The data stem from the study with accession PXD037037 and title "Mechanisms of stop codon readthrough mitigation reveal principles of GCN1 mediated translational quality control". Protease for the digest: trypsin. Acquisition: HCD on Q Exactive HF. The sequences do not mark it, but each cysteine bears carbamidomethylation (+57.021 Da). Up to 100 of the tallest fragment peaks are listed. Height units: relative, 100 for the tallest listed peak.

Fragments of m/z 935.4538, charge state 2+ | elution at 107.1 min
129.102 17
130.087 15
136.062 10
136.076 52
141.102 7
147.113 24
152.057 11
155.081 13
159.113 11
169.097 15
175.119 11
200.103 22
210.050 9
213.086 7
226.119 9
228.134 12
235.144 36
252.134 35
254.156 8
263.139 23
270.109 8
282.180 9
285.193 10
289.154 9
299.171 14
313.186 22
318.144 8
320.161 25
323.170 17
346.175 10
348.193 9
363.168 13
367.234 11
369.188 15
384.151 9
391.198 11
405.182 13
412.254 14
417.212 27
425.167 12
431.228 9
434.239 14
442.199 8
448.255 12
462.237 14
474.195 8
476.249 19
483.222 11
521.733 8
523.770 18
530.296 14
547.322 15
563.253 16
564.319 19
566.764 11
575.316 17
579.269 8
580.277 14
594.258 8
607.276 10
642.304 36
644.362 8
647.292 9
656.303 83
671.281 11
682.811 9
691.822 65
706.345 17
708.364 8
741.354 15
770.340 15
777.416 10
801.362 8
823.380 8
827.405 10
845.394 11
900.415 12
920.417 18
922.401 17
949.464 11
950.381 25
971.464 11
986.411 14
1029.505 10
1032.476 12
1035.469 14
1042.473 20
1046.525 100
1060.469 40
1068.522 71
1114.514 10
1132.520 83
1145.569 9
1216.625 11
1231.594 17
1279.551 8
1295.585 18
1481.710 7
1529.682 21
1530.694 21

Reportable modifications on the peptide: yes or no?
Yes, modified as follows: oxidation on M12.

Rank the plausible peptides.
YVGAALYPPDDM[Oxidation]VVTDK [almost certain, 99%]

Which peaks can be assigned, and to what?
147.113: y1+
708.364: y6+
823.380: y7+
1035.469: y9+
1132.520: y10+
566.764: y10++
1295.585: y11+
263.139: b2+
320.161: b3+
391.198: b4+
462.237: b5+
575.316: b6+
129.102: y1-H2O+
130.087: y1-NH3+
644.362: y6-CH4SO+
971.464: y9-CH4SO+
1068.522: y10-CH4SO+
1114.514: y10-H2O+
1029.505: b10-H2O+
235.144: a2+
434.239: a5+
547.322: a6+
200.103: internal GAA
228.134: internal VGA
299.171: internal VGAA
313.186: internal GAAL
348.193: internal ALY
425.167: internal PPDD
136.076: imm(Y)

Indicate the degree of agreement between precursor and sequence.
theoretical_mz=935.4506; error=+3.4 ppm.